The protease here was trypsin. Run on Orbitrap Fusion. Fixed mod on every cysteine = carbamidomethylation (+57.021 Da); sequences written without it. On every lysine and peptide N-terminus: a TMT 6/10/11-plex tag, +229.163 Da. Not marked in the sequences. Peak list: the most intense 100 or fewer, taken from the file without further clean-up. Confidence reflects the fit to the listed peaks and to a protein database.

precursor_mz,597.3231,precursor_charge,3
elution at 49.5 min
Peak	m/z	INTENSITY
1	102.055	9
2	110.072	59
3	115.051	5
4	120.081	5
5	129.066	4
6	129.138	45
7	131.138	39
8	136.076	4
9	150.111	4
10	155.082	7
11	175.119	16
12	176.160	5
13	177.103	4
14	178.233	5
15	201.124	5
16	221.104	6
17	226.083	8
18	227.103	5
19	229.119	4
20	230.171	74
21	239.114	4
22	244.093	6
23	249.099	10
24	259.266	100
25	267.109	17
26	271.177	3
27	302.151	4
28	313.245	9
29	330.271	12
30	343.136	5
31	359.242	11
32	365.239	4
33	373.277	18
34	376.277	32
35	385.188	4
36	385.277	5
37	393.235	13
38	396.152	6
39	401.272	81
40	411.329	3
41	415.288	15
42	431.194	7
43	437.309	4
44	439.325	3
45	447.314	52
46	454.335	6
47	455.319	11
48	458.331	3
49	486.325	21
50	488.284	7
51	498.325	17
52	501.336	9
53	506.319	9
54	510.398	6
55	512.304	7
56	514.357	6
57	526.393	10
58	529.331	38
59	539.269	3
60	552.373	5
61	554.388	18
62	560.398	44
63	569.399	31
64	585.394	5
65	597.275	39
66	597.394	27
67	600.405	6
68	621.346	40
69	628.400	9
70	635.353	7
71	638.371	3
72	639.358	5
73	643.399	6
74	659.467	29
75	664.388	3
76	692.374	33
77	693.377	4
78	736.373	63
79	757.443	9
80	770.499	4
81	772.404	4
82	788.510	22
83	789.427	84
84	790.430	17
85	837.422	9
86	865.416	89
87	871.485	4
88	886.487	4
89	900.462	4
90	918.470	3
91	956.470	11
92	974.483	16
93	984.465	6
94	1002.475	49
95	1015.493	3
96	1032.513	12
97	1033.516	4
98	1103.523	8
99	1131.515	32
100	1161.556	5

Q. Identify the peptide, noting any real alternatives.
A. {"YLDDEHEVIAK": 0.90}

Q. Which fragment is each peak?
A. 102.055 is E immonium | 110.072 is H immonium | 129.138 is reporter ion | 131.138 is reporter ion | 136.076 is Y immonium | 230.171 is cleaved tag | 365.239 is a1 | 376.277 is y1 | 393.235 is b1 | 396.152 is int EHE | 447.314 is y2 | 506.319 is b2 | 560.398 is y3 | 621.346 is b3 | 659.467 is y4 | 736.373 is b4 | 770.499 is y5-18 | 788.510 is y5 | 837.422 is a5 | 865.416 is b5 | 974.483 is a6 | 984.465 is b6-18 | 1002.475 is b6 | 1103.523 is a7 | 1131.515 is b7